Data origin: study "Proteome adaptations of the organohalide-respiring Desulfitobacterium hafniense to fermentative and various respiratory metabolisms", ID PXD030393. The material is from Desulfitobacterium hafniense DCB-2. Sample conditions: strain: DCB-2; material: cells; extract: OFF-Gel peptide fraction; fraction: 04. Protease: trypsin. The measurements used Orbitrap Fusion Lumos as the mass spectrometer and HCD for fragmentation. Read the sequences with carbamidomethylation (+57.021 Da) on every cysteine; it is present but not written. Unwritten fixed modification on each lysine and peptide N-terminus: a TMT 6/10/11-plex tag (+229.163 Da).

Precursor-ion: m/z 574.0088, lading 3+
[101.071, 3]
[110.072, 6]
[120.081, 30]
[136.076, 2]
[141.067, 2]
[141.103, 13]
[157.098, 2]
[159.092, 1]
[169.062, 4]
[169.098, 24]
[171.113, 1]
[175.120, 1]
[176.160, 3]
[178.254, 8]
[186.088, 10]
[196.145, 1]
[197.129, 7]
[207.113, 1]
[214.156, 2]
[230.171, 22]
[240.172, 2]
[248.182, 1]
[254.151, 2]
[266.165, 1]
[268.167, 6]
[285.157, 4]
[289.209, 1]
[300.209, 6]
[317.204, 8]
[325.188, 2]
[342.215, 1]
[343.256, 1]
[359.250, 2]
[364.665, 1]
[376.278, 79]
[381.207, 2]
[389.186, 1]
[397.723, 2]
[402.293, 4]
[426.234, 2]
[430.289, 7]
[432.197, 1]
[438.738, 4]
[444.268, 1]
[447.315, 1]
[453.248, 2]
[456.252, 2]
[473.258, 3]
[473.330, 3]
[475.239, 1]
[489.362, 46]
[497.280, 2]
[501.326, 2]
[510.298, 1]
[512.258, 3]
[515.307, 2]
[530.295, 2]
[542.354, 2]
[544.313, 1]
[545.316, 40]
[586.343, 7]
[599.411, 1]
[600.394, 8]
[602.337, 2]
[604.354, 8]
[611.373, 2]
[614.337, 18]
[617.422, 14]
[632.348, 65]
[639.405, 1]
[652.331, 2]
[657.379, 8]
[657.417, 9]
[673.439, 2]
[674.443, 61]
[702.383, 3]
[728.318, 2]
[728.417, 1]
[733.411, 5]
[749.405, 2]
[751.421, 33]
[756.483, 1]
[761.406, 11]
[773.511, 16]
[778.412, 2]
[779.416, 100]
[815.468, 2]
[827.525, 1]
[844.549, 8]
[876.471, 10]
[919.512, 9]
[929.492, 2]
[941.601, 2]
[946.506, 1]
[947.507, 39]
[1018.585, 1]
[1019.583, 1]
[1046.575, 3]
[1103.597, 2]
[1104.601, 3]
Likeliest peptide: SIDSFPAVGQIK
Conf.: secure
Calculated mass: 1718.9973 Da
Explained intensity: 85%
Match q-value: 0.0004
Protein's organism: Desulfitobacterium hafniense
Annotated peaks: b5 (779.416), y1 (376.278), b4 (632.348), y4 (674.443), y2 (489.362), b3 (545.316), b7 (947.507), a5 (751.421), F immonium (120.081), internal PA (169.098), cleaved tag (230.171), b4-H2O (614.337), y5 (773.511), y3 (617.422), internal PA-CO (141.103), b5-H2O (761.406), b6 (876.471), internal GQ (186.088), y4-NH3 (657.417), a7 (919.512), b1 (317.204), y6 (844.549), y3-NH3 (600.394), a4 (604.354), b2 (430.289), internal PAV (268.167), internal VGQ (285.157), a2 (402.293), Q immonium (101.071), b8 (1046.575), internal VG (157.098), y7 (941.601), internal PAVG (325.188), y1-NH3 (359.250), internal PAVGQ (453.248), b9 (1103.597), b7-H2O (929.492), y3-H2O (599.411), internal AV (171.113), a1 (289.209), a8 iso1 (1019.583), a8 (1018.585), y5-NH3 (756.483), y6-NH3 (827.525)